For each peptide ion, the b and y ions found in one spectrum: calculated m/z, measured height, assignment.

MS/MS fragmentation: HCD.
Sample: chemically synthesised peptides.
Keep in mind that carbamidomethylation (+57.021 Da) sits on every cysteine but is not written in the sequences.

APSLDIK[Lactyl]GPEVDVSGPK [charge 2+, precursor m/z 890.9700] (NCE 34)
147.113,29% y(1)
169.097,34% b(2)
244.166,23% y(2)
256.129,35% b(3)
301.187,15% y(3)
369.213,8% b(4)
388.219,29% y(4)
484.240,40% b(5)
487.287,72% y(5)
602.314,12% y(6)
701.383,16% y(7)
855.451,48% y(16)^2+
927.478,28% y(9)
984.500,100% y(10)
1184.616,95% y(11)
1412.727,8% y(13)

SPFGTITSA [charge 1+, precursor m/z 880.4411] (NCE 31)
185.092,29% b(2)
278.135,29% y(3)
332.160,29% b(3)
389.182,57% b(4)
490.230,100% b(5)
603.314,49% b(6)
704.361,27% b(7)

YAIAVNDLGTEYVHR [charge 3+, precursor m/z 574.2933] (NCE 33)
156.593,1% y(2)^2+
175.119,22% y(1)
235.108,53% b(2)
287.658,1% y(4)^2+
312.178,17% y(2)
348.192,11% b(3)
352.180,1% y(5)^2+
402.704,2% y(6)^2+
411.246,13% y(3)
419.229,7% b(4)
431.214,2% y(7)^2+
487.756,5% y(8)^2+
518.297,2% b(5)
545.270,4% y(9)^2+
574.310,29% y(4)
602.291,13% y(10)^2+
632.340,1% b(6)
651.826,8% y(11)^2+
687.344,7% y(12)^2+
703.352,21% y(5)
743.886,2% y(13)^2+
747.367,4% b(7)
779.405,1% y(14)^2+
804.400,21% y(6)
861.421,100% y(7)
974.505,32% y(8)
1089.532,22% y(9)
1203.575,31% y(10)
1302.644,7% y(11)
1373.681,3% y(12)

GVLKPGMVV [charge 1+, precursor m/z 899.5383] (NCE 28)
157.097,3% b(2)
270.181,14% b(3)
398.276,5% b(4)
495.329,5% b(5)
502.269,100% y(5)
552.350,3% b(6)
630.364,25% y(6)
683.391,14% b(7)
743.448,7% y(7)
782.459,22% b(8)

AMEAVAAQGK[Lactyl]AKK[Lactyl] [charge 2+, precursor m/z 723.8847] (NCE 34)
203.085,62% b(2)
219.134,11% y(1)
332.127,73% b(3)
347.229,54% y(2)
403.165,68% b(4)
418.266,36% y(3)
502.233,10% b(5)
573.270,10% b(6)
618.382,13% y(4)
675.404,57% y(5)
803.462,21% y(6)
874.499,61% y(7)
945.536,100% y(8)
1044.605,30% y(9)
1115.642,18% y(10)
1244.684,12% y(11)

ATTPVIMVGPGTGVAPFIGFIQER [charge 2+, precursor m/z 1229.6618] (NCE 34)
175.119,39% y(1)
432.220,12% y(3)
545.304,44% y(4)
749.394,29% y(6)
1106.599,54% y(9)
1177.636,32% y(10)
1333.726,23% y(12)
1491.795,15% y(14)
1588.848,61% y(15)
1645.870,100% y(16)
1744.938,22% y(17)
1875.979,19% y(18)

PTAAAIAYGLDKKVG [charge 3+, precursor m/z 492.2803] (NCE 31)
175.108,24% y(2)
199.108,47% b(2)
216.152,6% y(4)^2+
270.145,21% b(3)
273.666,4% y(5)^2+
303.203,24% y(3)
330.208,15% y(6)^2+
341.182,31% b(4)
358.719,41% y(7)^2+
412.219,100% b(5)
431.298,33% y(4)
440.250,59% y(8)^2+
475.769,26% y(9)^2+
525.303,67% b(6)
532.311,18% y(10)^2+
546.325,34% y(5)
567.830,19% y(11)^2+
596.340,52% b(7)
603.348,26% y(12)^2+
638.867,51% y(13)^2+
650.867,5% b(13)^2+
659.409,16% y(6)
689.390,51% y(14)^2+
700.401,2% b(14)^2+
716.430,76% y(7)
759.404,3% b(8)
816.425,3% b(9)
879.493,47% y(8)
950.531,46% y(9)
1063.615,8% y(10)
1134.652,4% y(11)
1205.689,3% y(12)

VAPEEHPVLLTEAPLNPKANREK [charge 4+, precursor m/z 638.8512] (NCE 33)
147.113,30% y(1)
171.113,73% b(2)
309.172,3% y(5)^2+
389.560,4% y(10)^3+
413.239,3% y(11)^3+
421.746,31% y(7)^2+
478.767,29% y(8)^2+
535.309,5% y(9)^2+
546.299,4% y(4)
583.836,100% y(10)^2+
598.348,4% y(16)^3+
617.337,4% y(5)
619.354,56% y(11)^2+
683.875,24% y(12)^2+
719.399,11% y(19)^3+
734.399,49% y(13)^2+
745.432,4% y(6)
762.413,4% y(20)^3+
790.941,26% y(14)^2+
794.764,49% y(21)^3+
818.443,11% y(22)^3+
842.484,87% y(7)
847.483,27% y(15)^2+
945.544,36% y(17)^2+
956.527,42% y(8)
972.515,5% b(9)
1014.073,4% y(18)^2+
1069.611,21% y(9)
1085.599,4% b(10)
1166.664,88% y(10)
1237.701,18% y(11)
1366.744,6% y(12)
1467.791,9% y(13)

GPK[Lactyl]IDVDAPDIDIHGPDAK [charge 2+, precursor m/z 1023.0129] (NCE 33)
147.113,14% y(1)
155.081,19% b(2)
355.198,7% b(3)
483.256,11% y(9)^2+
583.309,3% b(5)
682.377,10% b(6)
1363.649,100% y(13)
1462.717,28% y(14)
1558.775,6% b(14)
1577.744,15% y(15)

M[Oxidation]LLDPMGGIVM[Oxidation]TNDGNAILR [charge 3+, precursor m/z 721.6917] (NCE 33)
175.119,54% y(1)
261.127,53% b(2)
288.203,30% y(2)
374.211,41% b(3)
401.287,15% y(3)
472.324,16% y(4)
489.238,33% b(4)
586.291,5% b(5)
586.367,8% y(5)
643.389,78% y(6)
717.331,10% b(6)
758.416,45% y(7)
774.352,5% b(7)
831.374,71% b(8)
837.919,8% y(16)^2+
872.458,62% y(8)
944.458,49% b(9)
973.506,100% y(9)
1043.526,11% b(10)
1120.542,43% y(10)
1219.610,12% y(11)
1446.737,5% y(14)

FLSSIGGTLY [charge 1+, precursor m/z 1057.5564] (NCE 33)
182.081,4% y(1)
261.160,100% b(2)
295.165,40% y(2)
348.192,49% b(3)
396.213,3% y(3)
435.224,43% b(4)
453.234,2% y(4)
510.256,5% y(5)
548.308,9% b(5)
605.329,15% b(6)
623.340,11% y(6)
662.351,4% b(7)
763.398,10% b(8)
876.483,4% b(9)

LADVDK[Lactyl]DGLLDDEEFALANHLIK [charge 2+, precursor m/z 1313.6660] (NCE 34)
147.113,34% y(1)
185.128,24% b(2)
300.155,100% b(3)
399.224,24% b(4)
624.383,43% y(5)
695.420,44% y(6)
808.504,24% y(7)
1026.609,22% y(9)
1284.695,24% y(11)
1399.722,41% y(12)
1514.749,41% y(13)
1627.833,45% y(14)